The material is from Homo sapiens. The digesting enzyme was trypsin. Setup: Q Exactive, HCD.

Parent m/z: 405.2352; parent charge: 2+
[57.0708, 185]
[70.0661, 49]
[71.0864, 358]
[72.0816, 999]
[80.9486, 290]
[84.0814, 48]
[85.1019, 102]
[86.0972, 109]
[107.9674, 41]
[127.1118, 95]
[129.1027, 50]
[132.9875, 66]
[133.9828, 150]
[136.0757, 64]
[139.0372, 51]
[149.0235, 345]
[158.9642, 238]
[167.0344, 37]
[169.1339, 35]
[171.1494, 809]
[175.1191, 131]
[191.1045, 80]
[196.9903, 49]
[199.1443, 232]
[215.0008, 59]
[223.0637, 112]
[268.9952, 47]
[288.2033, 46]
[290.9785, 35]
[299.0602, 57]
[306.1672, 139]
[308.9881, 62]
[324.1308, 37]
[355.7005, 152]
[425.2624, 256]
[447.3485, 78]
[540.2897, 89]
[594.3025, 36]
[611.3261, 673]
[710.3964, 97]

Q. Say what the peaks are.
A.
| m/z | ion |
|---|---|
| 175.1191 | y1 +R |
| 288.2033 | y2 +I |
| 425.2624 | y3 +H |
| 540.2897 | y4 +D |
| 611.3261 | y5 +A |
| 306.1672 | y5++ |
| 710.3964 | y6 +V |
| 355.7005 | y6++ |
| 199.1443 | b2 +VV |
| 594.3025 | y5-NH3 |
| 171.1494 | a2 |
| 324.1308 | int. ADH |
| 72.0816 | imm. V |
| 86.0972 | imm. L/I |

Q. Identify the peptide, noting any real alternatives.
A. VVADHIR (almost certain, 99%)

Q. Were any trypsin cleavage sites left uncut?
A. Missed cleavages: none.